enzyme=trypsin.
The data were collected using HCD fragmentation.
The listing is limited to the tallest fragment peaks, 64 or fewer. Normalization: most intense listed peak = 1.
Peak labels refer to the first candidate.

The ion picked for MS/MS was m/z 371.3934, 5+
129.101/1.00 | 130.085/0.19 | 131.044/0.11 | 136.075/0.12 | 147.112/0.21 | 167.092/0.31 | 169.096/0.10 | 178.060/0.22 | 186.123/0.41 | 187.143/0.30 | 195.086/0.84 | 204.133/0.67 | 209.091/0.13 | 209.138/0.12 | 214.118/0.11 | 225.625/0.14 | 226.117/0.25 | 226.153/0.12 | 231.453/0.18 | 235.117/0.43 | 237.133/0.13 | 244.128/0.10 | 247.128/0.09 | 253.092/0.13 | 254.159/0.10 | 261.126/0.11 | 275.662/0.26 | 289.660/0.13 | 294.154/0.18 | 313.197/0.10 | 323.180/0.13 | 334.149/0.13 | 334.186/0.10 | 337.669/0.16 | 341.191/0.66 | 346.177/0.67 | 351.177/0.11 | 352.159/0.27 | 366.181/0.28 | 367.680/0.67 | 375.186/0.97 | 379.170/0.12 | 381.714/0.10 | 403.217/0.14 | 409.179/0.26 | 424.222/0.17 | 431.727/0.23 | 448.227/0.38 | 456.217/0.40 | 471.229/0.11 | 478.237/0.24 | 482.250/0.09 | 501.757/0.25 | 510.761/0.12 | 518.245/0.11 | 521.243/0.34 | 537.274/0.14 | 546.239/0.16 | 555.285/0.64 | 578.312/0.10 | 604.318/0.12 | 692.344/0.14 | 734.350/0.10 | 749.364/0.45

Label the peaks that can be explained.
y1 147.11 | y2 204.13 | y3 341.19 | y4 456.22 | y5 555.29 | y6 692.34 | y6+++ 231.45 | y7 749.36 | y7++ 375.19 | y8++ 431.73 | y9++ 482.25 | y10++ 510.76 | b4 521.24 | b4++ 261.13 | b6 734.35 | b6++ 367.68 | y1-H2O 129.10 | y1-NH3 130.09 | y2-H2O 186.12 | y3-H2O 323.18 | y5-H2O 537.27 | y6-H2O++ 337.67 | y10-H2O++ 501.76 | a1 131.04 | internal GH-CO 167.09 | internal GH 195.09 | internal HV-CO 209.14 | internal VN 214.12 | internal KP 226.15 | internal PH 235.12 | internal HV 237.13 | internal DH 253.09 | internal GHV 294.15 | internal PHV 334.19 | internal HVN 351.18 | internal HVD 352.16 | internal GHVD 409.18 | internal PHVN 448.23 | internal PHVNVG 604.32

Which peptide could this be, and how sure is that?
(+43.01)-DKPHVNVGTIGHVDHGK [high, 99%]

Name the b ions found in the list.
b4 and b6.